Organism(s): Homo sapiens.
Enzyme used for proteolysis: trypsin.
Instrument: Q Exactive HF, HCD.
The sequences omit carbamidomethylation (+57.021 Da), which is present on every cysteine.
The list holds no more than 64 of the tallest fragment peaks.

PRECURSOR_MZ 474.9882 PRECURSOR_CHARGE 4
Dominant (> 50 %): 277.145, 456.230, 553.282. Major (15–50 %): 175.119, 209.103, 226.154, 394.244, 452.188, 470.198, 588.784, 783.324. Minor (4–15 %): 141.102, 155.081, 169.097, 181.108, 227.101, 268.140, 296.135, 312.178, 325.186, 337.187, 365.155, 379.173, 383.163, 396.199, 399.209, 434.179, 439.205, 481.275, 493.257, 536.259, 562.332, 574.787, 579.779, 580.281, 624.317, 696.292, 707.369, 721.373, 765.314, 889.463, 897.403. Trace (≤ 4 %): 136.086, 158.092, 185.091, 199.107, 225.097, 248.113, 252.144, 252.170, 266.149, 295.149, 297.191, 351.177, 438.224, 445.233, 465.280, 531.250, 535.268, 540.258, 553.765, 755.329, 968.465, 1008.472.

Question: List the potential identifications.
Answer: HASSSPESPKPAPAPGSHR
Confidence: 99%

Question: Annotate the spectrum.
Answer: 175.119 y1 | 312.178 y2 | 399.209 y3 | 456.230 y4 | 553.282 y5 | 277.145 y5^2 | 624.317 y6 | 721.373 y7 | 889.463 y9 | 445.233 y9^2 | 209.103 b2 | 296.135 b3 | 383.163 b4 | 470.198 b5 | 696.292 b7 | 783.324 b8 | 1008.472 b10 | 588.784 b12^2 | 158.092 y1-17 | 295.149 y2-17 | 438.224 y4-18 | 439.205 y4-17 | 535.268 y5-18 | 536.259 y5-17 | 365.155 b4-18 | 452.188 b5-18 | 765.314 b8-18 | 579.779 b12-18^2 | 181.108 a2 | 268.140 a3 | 755.329 a8 | 141.102 int. PA-28 | 155.081 int. PG | 169.097 int. PA | 185.091 int. SP | 199.107 int. PE-28 | 225.097 int. SH | 226.154 int. PK | 227.101 int. PE | 266.149 int. PAP | 297.191 int. KPA | 337.187 int. PAPA | 379.173 int. PGSH | 394.244 int. PKPA | 562.332 int. PKPAPA | 580.281 b12-18^2 M+1

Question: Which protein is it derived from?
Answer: Serine/arginine repetitive matrix protein 2 (SRRM2, Q9UQ35), residues 433 to 451.